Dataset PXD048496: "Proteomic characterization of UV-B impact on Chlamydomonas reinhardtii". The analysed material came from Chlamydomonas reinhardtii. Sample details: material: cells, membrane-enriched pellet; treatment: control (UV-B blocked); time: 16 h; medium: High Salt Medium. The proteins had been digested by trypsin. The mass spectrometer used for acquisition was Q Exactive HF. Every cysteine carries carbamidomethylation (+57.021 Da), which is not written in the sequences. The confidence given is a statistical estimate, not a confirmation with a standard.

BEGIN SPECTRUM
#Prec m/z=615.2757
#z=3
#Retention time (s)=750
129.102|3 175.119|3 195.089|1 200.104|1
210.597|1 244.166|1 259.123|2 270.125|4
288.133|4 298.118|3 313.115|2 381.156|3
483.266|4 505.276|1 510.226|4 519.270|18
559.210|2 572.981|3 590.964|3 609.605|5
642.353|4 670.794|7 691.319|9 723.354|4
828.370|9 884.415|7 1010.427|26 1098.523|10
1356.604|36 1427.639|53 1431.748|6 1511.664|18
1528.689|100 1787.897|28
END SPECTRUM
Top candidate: EWTAEENRHGDVMNR, 99%
Modified residues: none | Formula: C75H114N26O27S | Calculated mass: 1842.8067 Da | Matched intensity: 70% | From protein: Uncharacterized protein (CHLRE_17g701700v5, A8IQB8) | Residues: 169-183 | Protein's organism: Chlamydomonas reinhardtii
Explained peaks: {"175.119": "y1 +R", "519.270": "y4 +VMN", "691.319": "y6 +GD", "828.370": "y7 +H", "1098.523": "y9 +NR", "1356.604": "y11 +EE", "1427.639": "y12 +A", "1528.689": "y13 +T", "1511.664": "y13-NH3", "298.118": "b2-H2O", "288.133": "a2", "609.605": "prec-NH3^3", "195.089": "int(HG)"}